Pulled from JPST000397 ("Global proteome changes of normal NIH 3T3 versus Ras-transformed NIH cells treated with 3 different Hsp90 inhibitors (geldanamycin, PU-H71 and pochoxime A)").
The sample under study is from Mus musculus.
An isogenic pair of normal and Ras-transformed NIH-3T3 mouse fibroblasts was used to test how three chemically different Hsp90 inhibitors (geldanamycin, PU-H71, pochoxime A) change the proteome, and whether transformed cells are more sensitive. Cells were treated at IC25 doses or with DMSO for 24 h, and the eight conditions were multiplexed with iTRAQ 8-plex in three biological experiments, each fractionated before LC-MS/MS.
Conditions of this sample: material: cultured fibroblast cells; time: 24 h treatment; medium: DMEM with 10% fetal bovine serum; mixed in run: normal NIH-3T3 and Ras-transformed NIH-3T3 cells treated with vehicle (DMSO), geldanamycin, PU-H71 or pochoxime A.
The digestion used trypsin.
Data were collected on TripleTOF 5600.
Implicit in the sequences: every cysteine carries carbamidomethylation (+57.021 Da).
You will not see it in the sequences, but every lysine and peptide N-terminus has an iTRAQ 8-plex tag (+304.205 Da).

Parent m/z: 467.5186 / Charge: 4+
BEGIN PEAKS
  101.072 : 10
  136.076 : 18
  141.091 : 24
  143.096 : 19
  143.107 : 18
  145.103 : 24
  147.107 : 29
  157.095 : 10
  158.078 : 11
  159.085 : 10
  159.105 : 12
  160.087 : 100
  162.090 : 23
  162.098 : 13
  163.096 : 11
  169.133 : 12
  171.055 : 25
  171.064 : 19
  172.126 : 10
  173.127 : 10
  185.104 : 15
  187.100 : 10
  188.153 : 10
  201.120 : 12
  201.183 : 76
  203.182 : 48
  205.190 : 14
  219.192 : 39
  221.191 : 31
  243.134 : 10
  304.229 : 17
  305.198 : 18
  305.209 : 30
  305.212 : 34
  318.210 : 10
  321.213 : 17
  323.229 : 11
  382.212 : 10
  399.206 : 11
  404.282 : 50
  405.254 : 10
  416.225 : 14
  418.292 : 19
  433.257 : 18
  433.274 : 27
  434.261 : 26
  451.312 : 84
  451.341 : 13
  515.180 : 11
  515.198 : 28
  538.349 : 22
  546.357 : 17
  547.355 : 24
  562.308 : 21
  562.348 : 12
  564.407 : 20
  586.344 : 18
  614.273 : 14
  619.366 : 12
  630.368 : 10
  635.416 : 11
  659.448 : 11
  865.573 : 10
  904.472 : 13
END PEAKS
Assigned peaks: 451.31 [y1]; 564.41 [y2]; 433.27 [b1]; 562.31 [b2]; 904.47 [b5]; 101.07 [Imm-Q]; 305.21 [whole tag]
Matches:
- QEVQDLQASLK (90%)
Mods: only the fixed ones | Formula: C67[13C]14H139N21[15N]2O26 | Error: -11.7 ppm | Cleavages seen: 5 of 10 | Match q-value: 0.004 | From protein: Early endosome antigen 1 (Eea1, Q8BL66) | Species: Mus musculus | Order not shown by the fragments: V3-D5, L6-S9